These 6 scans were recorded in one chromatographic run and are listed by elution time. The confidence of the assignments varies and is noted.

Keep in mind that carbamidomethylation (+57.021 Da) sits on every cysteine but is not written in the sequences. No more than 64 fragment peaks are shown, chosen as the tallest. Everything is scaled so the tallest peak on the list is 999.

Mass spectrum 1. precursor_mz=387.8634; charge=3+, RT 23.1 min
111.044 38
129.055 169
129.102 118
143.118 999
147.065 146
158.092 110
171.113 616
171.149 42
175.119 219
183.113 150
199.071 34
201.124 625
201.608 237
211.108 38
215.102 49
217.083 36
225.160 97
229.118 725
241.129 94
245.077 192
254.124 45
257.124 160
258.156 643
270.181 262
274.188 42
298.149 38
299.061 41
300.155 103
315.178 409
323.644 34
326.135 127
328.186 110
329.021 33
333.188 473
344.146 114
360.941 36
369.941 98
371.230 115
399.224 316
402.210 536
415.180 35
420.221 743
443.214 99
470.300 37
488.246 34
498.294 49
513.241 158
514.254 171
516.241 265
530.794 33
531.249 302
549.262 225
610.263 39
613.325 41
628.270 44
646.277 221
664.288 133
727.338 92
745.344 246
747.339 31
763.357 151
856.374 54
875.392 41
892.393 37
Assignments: 175.119: y(1) +R, 333.188: y(3) +GT, 420.221: y(4) +S, 549.262: y(5) +E, 664.288: y(6) +D, 763.357: y(7) +V, 892.393: y(8) +E, 171.113: b(2) +AV, 270.181: b(3) +V, 399.224: b(4) +E, 498.294: b(5) +V, 613.325: b(6) +D, 158.092: y(1)-NH3, 258.156: y(2)-H2O, 315.178: y(3)-H2O, 402.210: y(4)-H2O, 201.608: y(4)-H2O++, 531.249: y(5)-H2O, 646.277: y(6)-H2O, 323.644: y(6)-H2O++, 745.344: y(7)-H2O, 143.118: a(2), 371.230: a(4), 470.300: a(5), 199.071: int ES-H2O, 201.124: int VE-CO, 211.108: int VE-H2O, 215.102: int VD, 217.083: int ES, 229.118: int VE, 245.077: int DE, 326.135: int EVD-H2O, 328.186: int VVE, 344.146: int EVD, 443.214: int VEVD
Sequence: AVVEVDESGTR - 99%
Calculated monoisotopic mass: 1160.5673 Da
Precursor error: +0.9 ppm
Explained intensity: 79%
Protein match: Plasma serine protease inhibitor (SERPINA5, P05154)
Organism: Homo sapiens
Order taken from the database: A1-V2, G9-T10

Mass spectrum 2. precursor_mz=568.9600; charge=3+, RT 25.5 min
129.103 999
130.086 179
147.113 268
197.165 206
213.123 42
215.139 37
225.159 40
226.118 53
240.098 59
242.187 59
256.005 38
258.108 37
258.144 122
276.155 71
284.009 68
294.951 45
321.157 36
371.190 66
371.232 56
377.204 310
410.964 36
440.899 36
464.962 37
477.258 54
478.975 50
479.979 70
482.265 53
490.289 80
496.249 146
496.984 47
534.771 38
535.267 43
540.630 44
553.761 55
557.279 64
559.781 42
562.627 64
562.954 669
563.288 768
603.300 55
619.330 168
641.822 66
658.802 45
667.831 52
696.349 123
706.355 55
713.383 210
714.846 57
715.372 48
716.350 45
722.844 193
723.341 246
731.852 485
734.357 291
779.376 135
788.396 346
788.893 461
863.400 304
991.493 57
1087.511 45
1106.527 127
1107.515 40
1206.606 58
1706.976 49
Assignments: 147.113: y(1) +K, 276.155: y(2) +E, 377.204: y(3) +T, 490.289: y(4) +I, 619.330: y(5) +E, 734.357: y(6) +D, 863.400: y(7) +E, 991.493: y(8) +K, 496.249: y(8)++, 1106.527: y(9) +D, 553.761: y(9)++, 603.300: y(10)++ +V, 731.852: y(12)++ +EQ, 788.396: y(13)++ +I, 242.187: b(2) +KI, 371.232: b(3) +E, 713.383: b(6) +QVD, 779.376: b(13)++, 129.103: y(1)-H2O, 130.086: y(1)-NH3, 258.144: y(2)-H2O, 716.350: y(6)-H2O, 722.844: y(12)-H2O++, 723.341: y(12)-NH3++, 225.159: b(2)-NH3, 482.265: b(4)-NH3, 696.349: b(6)-NH3, 477.258: b(8)-NH3++, 534.771: b(9)-NH3++, 706.355: b(12)-NH3++, 562.627: precursor-H2O+++, 562.954: precursor-NH3+++, 215.139: int IT, 240.098: int EQ-H2O, 258.108: int EQ, 371.190: int IEQ, 563.288: precursor-NH3+++ isotope, 788.893: y(13)++ isotope
Sequence: KIEQVDKEDEITEK isolated at M+1 - 90%
Calculated monoisotopic mass: 1702.8625 Da
Explained intensity: 84%
Protein match: Nucleolar protein 58 (NOP58, Q9Y2X3)
Organism: Homo sapiens
Order taken from the database: none

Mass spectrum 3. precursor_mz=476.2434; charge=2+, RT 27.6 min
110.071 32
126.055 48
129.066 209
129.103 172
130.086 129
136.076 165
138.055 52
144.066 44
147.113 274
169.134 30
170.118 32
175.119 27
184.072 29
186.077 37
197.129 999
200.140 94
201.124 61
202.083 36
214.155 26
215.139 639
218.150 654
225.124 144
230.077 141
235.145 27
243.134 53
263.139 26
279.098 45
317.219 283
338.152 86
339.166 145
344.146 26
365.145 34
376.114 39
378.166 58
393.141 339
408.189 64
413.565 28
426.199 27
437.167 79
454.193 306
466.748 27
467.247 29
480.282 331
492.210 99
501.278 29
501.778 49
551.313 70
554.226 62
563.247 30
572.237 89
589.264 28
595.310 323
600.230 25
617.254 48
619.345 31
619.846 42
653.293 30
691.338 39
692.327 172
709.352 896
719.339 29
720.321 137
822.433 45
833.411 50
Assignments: 147.113: y(1) +K, 218.150: y(2) +A, 317.219: y(3) +V, 480.282: y(4) +Y, 595.310: y(5) +D, 709.352: y(6) +N, 822.433: y(7) +I, 243.134: b(2) +Q(deam)I, 129.103: y(1)-H2O, 130.086: y(1)-NH3, 200.140: y(2)-H2O, 201.124: y(2)-NH3, 691.338: y(6)-H2O, 692.327: y(6)-NH3, 225.124: b(2)-H2O, 339.166: b(3)-H2O, 454.193: b(4)-H2O, 617.254: b(5)-H2O, 215.139: a(2), 202.083: int ND-CO, 230.077: int ND, 235.145: int YV-CO, 263.139: int YV, 279.098: int DY, 378.166: int DYV, 393.141: int NDY, 492.210: int NDYV, 136.076: imm(Y)
Sequence: Q(deam)INDYVAK - 99%
Calculated monoisotopic mass: 950.4709 Da
Precursor error: +1.4 ppm
Explained intensity: 68%
Protein match: Plasma serine protease inhibitor (SERPINA5, P05154)
Organism: Homo sapiens
Order taken from the database: none

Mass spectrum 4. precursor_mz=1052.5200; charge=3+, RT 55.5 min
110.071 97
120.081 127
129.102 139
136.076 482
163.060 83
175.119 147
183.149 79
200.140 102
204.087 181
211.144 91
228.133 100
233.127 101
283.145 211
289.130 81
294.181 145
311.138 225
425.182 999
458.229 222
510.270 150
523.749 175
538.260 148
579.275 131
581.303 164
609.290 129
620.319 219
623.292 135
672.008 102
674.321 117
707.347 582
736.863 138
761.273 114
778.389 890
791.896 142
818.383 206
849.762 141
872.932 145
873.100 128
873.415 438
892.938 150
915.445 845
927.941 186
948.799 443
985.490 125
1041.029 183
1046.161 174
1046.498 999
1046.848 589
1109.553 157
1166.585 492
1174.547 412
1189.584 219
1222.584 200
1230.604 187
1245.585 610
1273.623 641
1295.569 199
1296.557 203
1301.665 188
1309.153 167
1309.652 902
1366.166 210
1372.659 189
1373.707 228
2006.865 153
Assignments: 175.119: y(1) +R, 620.319: y(6), 707.347: y(7) +S, 778.389: y(8) +A, 915.445: y(9) +H, 458.229: y(9)++, 1046.498: y(10) +M, 523.749: y(10)++, 1174.547: y(11) +Q, 1245.585: y(12) +A, 623.292: y(12)++, 927.941: y(17)++, 1041.029: y(19)++ +IL, 1109.553: y(20)++ +H, 1166.585: y(22)++ +GG, 1230.604: y(23)++ +Q, 1309.652: y(25)++ +AS, 1366.166: y(26)++ +L, 311.138: b(2) +YF, 425.182: b(3) +N, 538.260: b(4) +L, 1301.665: b(12), 1189.584: b(21)++, 289.130: y(2)-NH3, 579.275: y(11)-NH3++, 283.145: a(2), 510.270: a(4), 1046.848: precursor-NH3+++, 200.140: int NL-CO, 228.133: int NL, 110.071: imm(H), 120.081: imm(F), 136.076: imm(Y)
Sequence: YFNLASQGGHILAFYN(deam)LAQMHASGTGVMR - 80%; else YFNLASQGGHILAFYNLAQMHASGTGVMR isolated at M+1 - 10%
Protein match: Protein sel-1 homolog 1 (SEL1L, Q9UBV2)
Organism: Homo sapiens

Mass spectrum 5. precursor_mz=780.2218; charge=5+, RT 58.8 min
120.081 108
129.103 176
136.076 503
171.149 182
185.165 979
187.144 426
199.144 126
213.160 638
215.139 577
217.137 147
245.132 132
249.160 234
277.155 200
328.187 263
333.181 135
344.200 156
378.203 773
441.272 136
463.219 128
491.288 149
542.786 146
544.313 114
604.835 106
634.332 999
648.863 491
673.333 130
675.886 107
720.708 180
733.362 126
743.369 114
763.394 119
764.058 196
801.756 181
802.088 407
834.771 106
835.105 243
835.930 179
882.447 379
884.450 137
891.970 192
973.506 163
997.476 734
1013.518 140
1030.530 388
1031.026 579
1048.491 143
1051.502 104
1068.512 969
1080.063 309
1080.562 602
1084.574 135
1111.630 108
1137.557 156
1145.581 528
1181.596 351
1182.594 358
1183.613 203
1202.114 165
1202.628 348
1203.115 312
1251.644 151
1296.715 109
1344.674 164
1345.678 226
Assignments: 733.362: y(6), 1048.491: y(8) +WE, 891.970: y(14)++, 973.506: y(15)++ +Y, 1030.530: y(16)++ +N, 1080.063: y(17)++ +V, 1145.581: y(18)++ +M, 764.058: y(18)+++, 1202.114: y(19)++ +I, 801.756: y(19)+++, 1251.644: y(20)++ +V, 834.771: y(20)+++, 213.160: b(2) +IV, 328.187: b(3) +D, 441.272: b(4) +L, 1111.630: b(10), 1296.715: b(12) +NA, 648.863: b(12)++, 129.103: y(1)-H2O, 604.835: b(11)-NH3++, 185.165: a(2), 344.200: int VIM, 120.081: imm(F), 136.076: imm(Y), 802.088: y(19)+++ isotope, 835.105: y(20)+++ isotope, 1031.026: y(16)++ isotope, 1080.562: y(17)++ isotope
Sequence: IVDLLKNLDSNAVVIMVNYIFFKAKWETSFNHK - 90%
Calculated monoisotopic mass: 3896.0699 Da
Precursor error: +0.7 ppm
Explained intensity: 45%
Protein match: Plasma serine protease inhibitor (SERPINA5, P05154)
Organism: Homo sapiens
Order taken from the database: I1-V2, L5-S10, N11-A12, I20-K25, W26-E27, T28-K33
Apparently also in the isolation window: TLYLADTFPTNFR, charge 2, m/z 779.90; its peaks: 215.139: b(2), 378.203: b(3), 491.288: b(4), 634.332: y(5), 882.447: y(7), 997.476: y(8), 1068.512: y(9), 1181.596: y(10)

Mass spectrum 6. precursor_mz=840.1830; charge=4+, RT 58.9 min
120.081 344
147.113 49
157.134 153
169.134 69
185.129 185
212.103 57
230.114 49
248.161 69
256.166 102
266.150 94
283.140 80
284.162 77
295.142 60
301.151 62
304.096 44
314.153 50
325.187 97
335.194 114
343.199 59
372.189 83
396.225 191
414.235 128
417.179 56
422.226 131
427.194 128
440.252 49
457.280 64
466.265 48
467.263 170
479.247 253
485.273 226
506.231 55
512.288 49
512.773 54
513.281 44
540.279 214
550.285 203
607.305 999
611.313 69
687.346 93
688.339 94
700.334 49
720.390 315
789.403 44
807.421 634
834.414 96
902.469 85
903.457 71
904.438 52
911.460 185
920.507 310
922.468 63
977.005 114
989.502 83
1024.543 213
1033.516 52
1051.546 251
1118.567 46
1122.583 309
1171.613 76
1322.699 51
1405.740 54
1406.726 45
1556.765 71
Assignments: 147.113: y(1) +K, 248.161: y(2) +T, 335.194: y(3) +S, 422.226: y(4) +S, 479.247: y(5) +G, 550.285: y(6) +A, 607.305: y(7) +G, 720.390: y(8) +L, 807.421: y(9) +S, 920.507: y(10) +L, 1051.546: y(11) +M, 1122.583: y(12) +A, 1322.699: y(14) +SL, 1406.726: y(28)-H2O++, 157.134: int LA-CO, 185.129: int LA, 212.103: int ASA-H2O, 230.114: int ASA, 266.150: int SPV-H2O, 284.162: int SPV, 295.142: int FF, 301.151: int ASAA, 343.199: int LASA, 120.081: imm(F)
Sequence: (carb)-ALASAAPSQSIFFSPVSISMSLAMLSLGAGSSTK - 90%
Calculated monoisotopic mass: 3356.6996 Da
Precursor error: +1.0 ppm
Explained intensity: 57%
Protein match: Plasma serine protease inhibitor (SERPINA5, P05154)
Organism: Homo sapiens
Order taken from the database: A1-M20, S21-L22

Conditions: The origin of the sample is Homo sapiens. The protease here was trypsin. These are HCD spectra.